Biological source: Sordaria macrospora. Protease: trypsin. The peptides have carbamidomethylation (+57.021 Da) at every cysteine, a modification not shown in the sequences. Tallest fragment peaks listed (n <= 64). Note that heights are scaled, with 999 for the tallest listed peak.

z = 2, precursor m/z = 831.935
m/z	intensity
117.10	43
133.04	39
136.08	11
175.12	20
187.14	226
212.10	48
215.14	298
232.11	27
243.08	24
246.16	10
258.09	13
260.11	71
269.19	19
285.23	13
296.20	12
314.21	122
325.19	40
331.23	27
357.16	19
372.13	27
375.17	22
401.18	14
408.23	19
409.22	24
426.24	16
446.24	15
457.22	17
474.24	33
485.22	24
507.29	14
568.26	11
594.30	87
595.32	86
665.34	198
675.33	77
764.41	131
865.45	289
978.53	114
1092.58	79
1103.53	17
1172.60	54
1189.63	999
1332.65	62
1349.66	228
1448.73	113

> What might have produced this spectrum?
{"TIVCPNLTVAGQYAR": "confident, 99%"}

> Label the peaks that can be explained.
133.04 is Imm-C(cam); 136.08 is Imm-Y; 175.12 is y1; 187.14 is a2; 212.10 is internal-PN; 215.14 is b2; 232.11 is internal-VC-CO; 246.16 is y2; 258.09 is internal-CP; 260.11 is internal-VC; 296.20 is b3-H2O; 314.21 is b3; 325.19 is internal-PNL; 357.16 is internal-VCP; 372.13 is internal-CPN; 409.22 is y3; 426.24 is internal-PNLT; 446.24 is a4; 474.24 is b4; 485.22 is internal-CPNL; 594.30 is y5; 595.32 is y11^2+; 665.34 is y6; 675.33 is y12^2+; 764.41 is y7; 865.45 is y8; 978.53 is y9; 1092.58 is y10; 1172.60 is y11-NH3; 1189.63 is y11; 1349.66 is y12; 1448.73 is y13

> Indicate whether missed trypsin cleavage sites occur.
No missed cleavages.